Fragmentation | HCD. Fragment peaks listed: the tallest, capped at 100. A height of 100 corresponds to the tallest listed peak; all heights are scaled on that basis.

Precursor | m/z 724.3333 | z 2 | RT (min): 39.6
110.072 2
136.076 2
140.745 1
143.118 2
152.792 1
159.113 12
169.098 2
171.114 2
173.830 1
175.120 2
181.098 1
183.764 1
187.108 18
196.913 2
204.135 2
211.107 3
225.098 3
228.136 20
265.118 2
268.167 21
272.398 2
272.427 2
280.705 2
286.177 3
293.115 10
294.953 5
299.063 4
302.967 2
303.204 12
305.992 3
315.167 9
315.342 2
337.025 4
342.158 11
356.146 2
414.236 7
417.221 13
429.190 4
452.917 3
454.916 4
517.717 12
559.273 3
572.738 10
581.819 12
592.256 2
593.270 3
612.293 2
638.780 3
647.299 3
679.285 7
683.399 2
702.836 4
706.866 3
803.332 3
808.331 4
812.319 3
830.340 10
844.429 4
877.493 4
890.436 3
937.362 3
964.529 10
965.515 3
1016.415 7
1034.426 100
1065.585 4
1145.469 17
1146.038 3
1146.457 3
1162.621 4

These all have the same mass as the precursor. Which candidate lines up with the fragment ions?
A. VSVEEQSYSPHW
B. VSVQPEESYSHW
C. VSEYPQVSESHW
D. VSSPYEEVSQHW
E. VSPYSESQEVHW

Candidate B. Matched fragment ions of the b and y series: 3 for A, 10 for B, 4 for C, 2 for D and 2 for E.

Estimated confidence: confident, 99%
Annotated peaks:
y2	342.16
y3	429.19
y4	592.26
y5	679.29
y6	808.33
y8	1034.43
y8 2+	517.72
b2	187.11
b3	286.18
b4	414.24
y8-H2O	1016.42
y9-H2O 2+	572.74
b2-H2O	169.10
b3-H2O	268.17
a2	159.11
SH internal	225.10
VQ internal	228.14
SVQ internal	315.17
PEE internal	356.15
immonium H	110.07
immonium Y	136.08